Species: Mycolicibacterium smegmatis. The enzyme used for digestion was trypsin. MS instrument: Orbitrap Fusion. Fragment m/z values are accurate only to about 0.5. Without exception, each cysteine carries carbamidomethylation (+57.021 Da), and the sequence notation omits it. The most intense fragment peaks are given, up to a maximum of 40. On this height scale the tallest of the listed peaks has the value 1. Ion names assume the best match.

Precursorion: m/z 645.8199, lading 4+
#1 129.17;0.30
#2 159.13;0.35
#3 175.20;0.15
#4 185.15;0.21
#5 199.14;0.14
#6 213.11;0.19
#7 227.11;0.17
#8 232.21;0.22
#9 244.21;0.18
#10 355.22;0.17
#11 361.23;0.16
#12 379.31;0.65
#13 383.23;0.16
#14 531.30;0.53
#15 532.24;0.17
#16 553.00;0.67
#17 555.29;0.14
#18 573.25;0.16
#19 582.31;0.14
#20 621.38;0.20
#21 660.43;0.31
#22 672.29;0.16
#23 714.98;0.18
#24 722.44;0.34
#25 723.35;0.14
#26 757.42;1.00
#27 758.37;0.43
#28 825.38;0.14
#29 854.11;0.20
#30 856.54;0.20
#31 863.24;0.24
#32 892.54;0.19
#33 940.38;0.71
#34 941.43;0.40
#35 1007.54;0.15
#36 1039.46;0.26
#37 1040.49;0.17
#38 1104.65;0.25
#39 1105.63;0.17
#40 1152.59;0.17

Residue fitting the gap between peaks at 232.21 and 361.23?
Delta = 129.02; match: glutamate (E) (residue mass 129.04).

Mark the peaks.
175.20 [y1]; 232.21 [y2]; 361.23 [y3]; 531.30 [y5]; 660.43 [y6]; 757.42 [y7]; 379.31 [y7(2+)]; 856.54 [y8]; 714.98 [y13(2+)]; 582.31 [b4]; 825.38 [b6]; 940.38 [b7]; 1039.46 [b8]; 1152.59 [b9]; 863.24 [b14(2+)]; 854.11 [b14-H2O(2+)]; 244.21 [a2]; 532.24 [y5+i]; 758.37 [y7+i]; 941.43 [b7+i]; 1040.49 [b8+i]

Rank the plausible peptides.
- DRYFQDDVLSEDKLVPEGIEGR [very high]

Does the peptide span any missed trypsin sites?
The chain stayed uncut after R2 and K13, which makes 2.

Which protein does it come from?
Inosine-5'-monophosphate dehydrogenase (guaB, I7G4D6), residues 477 to 498.

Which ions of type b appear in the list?
b4, b6, b7, b8, b9 and b14.